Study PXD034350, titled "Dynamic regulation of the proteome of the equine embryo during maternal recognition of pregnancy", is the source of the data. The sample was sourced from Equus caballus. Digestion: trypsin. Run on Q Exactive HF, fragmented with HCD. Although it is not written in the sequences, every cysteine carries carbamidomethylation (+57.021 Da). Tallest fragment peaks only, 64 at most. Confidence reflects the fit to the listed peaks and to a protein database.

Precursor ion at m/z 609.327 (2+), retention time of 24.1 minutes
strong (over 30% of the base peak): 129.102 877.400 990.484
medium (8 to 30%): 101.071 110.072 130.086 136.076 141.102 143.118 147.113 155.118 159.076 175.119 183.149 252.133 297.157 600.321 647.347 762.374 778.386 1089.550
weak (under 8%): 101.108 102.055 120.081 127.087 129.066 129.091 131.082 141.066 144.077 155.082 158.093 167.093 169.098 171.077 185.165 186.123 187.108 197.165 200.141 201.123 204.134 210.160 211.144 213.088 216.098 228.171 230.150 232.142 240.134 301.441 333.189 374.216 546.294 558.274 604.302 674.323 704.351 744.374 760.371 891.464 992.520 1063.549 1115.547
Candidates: unknown
Precursor neutral mass: 1216.639 Da